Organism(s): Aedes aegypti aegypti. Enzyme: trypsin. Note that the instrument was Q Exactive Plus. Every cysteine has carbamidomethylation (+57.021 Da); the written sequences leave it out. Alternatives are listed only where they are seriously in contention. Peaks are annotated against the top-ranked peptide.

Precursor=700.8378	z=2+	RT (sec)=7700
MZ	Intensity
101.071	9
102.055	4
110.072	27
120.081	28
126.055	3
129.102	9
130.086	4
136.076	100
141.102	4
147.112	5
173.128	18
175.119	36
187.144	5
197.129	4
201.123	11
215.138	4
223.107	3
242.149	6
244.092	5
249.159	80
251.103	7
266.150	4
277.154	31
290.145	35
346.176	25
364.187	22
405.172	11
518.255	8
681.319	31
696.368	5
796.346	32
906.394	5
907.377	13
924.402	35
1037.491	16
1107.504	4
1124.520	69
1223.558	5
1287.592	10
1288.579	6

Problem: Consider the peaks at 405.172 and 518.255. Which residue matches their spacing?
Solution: That is a gap of 113.083, so it matches leucine or isoleucine (L/I) (residue mass 113.084).

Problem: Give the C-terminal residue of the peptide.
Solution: R, that is, arginine.

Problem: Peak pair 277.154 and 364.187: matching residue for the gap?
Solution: It works out to 87.033, which fits serine (S) (residue mass 87.032).

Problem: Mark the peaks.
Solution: y1 +R at 175.119 | y2 +D at 290.145 | y3 +D at 405.172 | y4 +L at 518.255 | y5 +Y at 681.319 | y6 +D at 796.346 | y7 +Q at 924.402 | y8 +L at 1037.491 | y9 +S at 1124.520 | y10 +Y at 1287.592 | b2 +LY at 277.154 | b3 +S at 364.187 | y7-H2O at 906.394 | y7-NH3 at 907.377 | y9-NH3 at 1107.504 | b3-H2O at 346.176 | a2 at 249.159 | int. SL-CO at 173.128 | int. SL at 201.123 | int. YS-CO at 223.107 | int. LQ at 242.149 | int. QD at 244.092 | int. YS at 251.103 | imm Q at 101.071 | imm Y at 136.076

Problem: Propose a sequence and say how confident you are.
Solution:
1. LYSLQDYLDDR | 99%